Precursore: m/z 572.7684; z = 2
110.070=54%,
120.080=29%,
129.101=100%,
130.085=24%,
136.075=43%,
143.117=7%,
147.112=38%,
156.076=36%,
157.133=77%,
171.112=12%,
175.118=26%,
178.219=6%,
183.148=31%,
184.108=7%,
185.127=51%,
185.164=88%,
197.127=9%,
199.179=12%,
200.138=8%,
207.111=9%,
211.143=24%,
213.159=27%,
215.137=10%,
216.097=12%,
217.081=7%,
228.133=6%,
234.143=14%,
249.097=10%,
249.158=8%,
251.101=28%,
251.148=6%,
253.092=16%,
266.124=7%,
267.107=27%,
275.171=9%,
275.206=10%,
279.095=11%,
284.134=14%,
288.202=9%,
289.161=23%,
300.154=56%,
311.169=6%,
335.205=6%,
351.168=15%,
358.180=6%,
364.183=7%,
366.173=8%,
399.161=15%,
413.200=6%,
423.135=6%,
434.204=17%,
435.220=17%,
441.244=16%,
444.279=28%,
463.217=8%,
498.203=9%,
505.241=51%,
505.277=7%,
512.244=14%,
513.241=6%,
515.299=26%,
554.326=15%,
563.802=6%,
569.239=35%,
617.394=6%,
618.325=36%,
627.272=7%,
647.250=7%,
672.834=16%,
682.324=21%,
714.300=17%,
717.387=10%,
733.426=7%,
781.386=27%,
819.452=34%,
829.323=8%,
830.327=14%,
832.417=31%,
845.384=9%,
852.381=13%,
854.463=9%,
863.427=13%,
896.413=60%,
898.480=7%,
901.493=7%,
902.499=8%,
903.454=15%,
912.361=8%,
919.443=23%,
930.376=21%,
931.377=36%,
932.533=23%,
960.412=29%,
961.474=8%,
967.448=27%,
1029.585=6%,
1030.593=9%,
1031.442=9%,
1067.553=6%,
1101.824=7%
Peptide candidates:
1. LADYIAM(ox)GM(ox)K	99%
PTMs: oxidation on M7 and oxidation on M9 | Formula: C49H81N11O16S2 | Mass error: -7.1 ppm | Bond coverage: 8 of 9 | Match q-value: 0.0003
Labelled peaks: y1-H2O (129.101) | a2 (157.133) | y8-CH4SO (896.413) | b3 (300.154) | y5-CH4SO (505.241) | b2 (185.127) | Y immonium (136.075) | y1 (147.112) | y6-CH4SO (618.325) | y5 (569.239) | y8 (960.412) | y7-CH4SO (781.386) | y9-CH4SO (967.448) | y1-NH3 (130.085) | y6 (682.324) | a4 (435.220) | y4-CH4SO (434.204) | y3 (351.168) | y7 (845.384) | y4 (498.203) | y9 (1031.442) | b4 (463.217) | internal AM(ox)GM(ox) (423.135)
Probable co-eluting peptide: VLTDSDLDQH (2+, m/z 571.77): y1 (156.076) | b2 (213.159) | y2 (284.134) | y3 (399.161) | y4 (512.244) | y5 (627.272) | y6 (714.300) | y7 (829.323) | y8 (930.376)

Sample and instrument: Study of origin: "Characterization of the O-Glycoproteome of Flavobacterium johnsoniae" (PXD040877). The biological source of the sample is Flavobacterium johnsoniae UW101. Proteins were digested with trypsin. Spectrometer: Orbitrap Fusion Lumos.